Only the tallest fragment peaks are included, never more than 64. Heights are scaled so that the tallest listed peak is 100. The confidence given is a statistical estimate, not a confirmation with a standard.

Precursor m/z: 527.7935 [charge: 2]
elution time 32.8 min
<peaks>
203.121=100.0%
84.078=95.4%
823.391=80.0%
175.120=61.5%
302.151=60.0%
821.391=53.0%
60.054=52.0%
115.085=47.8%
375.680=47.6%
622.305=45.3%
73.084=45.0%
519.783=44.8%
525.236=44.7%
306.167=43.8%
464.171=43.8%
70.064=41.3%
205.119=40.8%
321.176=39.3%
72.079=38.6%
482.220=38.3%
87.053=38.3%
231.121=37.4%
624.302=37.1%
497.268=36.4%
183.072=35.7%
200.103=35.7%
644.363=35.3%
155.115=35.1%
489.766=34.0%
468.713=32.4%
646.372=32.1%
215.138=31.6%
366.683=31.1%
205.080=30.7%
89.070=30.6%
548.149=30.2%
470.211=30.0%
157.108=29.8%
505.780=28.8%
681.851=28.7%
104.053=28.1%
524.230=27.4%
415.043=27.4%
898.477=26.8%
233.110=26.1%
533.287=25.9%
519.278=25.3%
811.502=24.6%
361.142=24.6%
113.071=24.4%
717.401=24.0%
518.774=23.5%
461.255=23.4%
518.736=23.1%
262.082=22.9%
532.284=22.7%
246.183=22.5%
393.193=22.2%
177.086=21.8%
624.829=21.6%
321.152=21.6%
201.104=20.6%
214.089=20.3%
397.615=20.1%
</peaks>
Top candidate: RFQTIAYR
Chance of being right: 90%
Other contenders: none in contention
PTMs: none
Chemical formula: C48H75N15O12
Calculated monoisotopic mass: 1053.5720 Da
Explained intensity: 10%
Bond coverage: 5 of 7
Precursor neutral mass: 1053.572 Da
Residues whose order the peaks leave open: F2-T4
Peak labels:
mz,ion
157.108,y1-H2O
175.120,y1
519.278,parent-NH3++
533.287,b4
646.372,b5
717.401,b6
898.477,y7

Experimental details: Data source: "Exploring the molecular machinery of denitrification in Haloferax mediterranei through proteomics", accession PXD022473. The specimen is from Haloferax mediterranei ATCC 33500. Experimental condition: strain: R-4 (ATCC 33500); material: membrane fraction (detergent micelles); genotype: wild type; treatment: anaerobic with 50 mM nitrate (denitrifying); time: 6 days anaerobic incubation; medium: 20% salt water with 0.5% yeast extract; extract: Triton X-100 solubilised membrane proteins; method: reversed-phase peptide LC, positive ESI QTOF, Auto MS/MS. The protease here was trypsin. Ion dissociation was performed by CID.